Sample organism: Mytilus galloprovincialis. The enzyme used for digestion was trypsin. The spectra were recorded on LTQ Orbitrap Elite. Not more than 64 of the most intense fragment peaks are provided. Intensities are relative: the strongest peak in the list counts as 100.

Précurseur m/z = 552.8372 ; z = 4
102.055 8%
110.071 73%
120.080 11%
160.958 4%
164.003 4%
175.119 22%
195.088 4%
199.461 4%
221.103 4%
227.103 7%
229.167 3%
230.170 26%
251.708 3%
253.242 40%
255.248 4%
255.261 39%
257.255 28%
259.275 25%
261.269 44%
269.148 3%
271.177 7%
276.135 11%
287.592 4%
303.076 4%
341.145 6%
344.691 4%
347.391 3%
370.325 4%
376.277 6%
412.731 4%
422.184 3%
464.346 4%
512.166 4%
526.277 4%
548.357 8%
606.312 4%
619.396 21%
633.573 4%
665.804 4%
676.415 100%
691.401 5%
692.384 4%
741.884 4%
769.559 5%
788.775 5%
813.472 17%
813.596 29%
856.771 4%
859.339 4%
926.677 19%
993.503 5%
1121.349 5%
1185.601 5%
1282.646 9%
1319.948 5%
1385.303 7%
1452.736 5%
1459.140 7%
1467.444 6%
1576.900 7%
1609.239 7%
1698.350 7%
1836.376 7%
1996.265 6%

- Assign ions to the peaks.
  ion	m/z
y1+	175.119
y4+	548.357
y5+	619.396
y6+	676.415
y7+	813.472
y10+	1185.601
y11+	1282.646
b3+	813.596
b4+	926.677
y2-NH3+	271.177
internal HG	195.088
internal PE	227.103
internal GAF	276.135
internal PEN	341.145
E immonium	102.055
H immonium	110.071
F immonium	120.080
intact tag	230.170

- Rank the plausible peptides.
  1. [TMT6plex]-K[TMT6plex]LLLPENEHGAFLIR (99%)